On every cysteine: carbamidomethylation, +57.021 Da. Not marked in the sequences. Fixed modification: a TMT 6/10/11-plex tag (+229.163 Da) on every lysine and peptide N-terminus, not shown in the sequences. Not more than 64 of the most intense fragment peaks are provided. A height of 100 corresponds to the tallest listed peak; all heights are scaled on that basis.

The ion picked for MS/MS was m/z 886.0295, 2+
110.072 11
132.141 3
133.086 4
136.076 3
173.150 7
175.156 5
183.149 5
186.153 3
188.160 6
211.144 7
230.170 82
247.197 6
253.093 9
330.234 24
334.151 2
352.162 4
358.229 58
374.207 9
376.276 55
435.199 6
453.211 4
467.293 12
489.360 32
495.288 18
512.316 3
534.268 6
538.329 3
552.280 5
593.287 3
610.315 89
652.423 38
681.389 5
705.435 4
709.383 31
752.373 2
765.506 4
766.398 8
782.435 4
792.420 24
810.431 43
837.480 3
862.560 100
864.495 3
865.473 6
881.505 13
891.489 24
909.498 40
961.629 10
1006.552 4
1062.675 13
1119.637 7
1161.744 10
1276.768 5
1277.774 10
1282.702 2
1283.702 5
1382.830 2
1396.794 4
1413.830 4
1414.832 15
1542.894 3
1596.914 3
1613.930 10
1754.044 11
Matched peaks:
376.276 y1 +K
489.360 y2 +L
652.423 y3 +Y
765.506 y4 +I
862.560 y5 +P
961.629 y6 +V
1062.675 y7 +T
1161.744 y8 +V
1276.768 y9 +D
1413.830 y10 +H
358.229 b1 +Q
495.288 b2 +H
610.315 b3 +D
709.383 b4 +V
810.431 b5 +T
909.498 b6 +V
1006.552 b7 +P
1119.637 b8 +I
1282.702 b9 +Y
1396.794 y10-NH3
593.287 b3-NH3
792.420 b5-H2O
891.489 b6-H2O
330.234 a1
467.293 a2
681.389 a4
782.435 a5
881.505 a6
183.149 internal PI-CO
211.144 internal PI
253.093 internal HD
352.162 internal HDV
374.207 internal PIY
453.211 internal HDVT
110.072 immonium H
136.076 immonium Y
230.170 intact tag
Best match: QHDVTVPIYLK
Estimated probability: 99%
Not ruled out: nothing close
Modifications: only the fixed ones; Precursor mass error: -0.1 ppm; Explained intensity: 85%; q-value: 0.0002; Order taken from the database: none

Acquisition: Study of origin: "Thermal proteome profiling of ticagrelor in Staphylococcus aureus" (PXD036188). The biological material was derived from Staphylococcus aureus. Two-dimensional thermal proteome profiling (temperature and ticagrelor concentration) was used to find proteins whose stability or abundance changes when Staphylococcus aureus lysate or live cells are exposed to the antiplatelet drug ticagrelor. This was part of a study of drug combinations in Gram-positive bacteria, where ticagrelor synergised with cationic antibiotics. Sample conditions: tmt mix: ticagrelor doses and temperatures (2D thermal proteome profiling). Enzyme: trypsin. The instrument used was Q Exactive.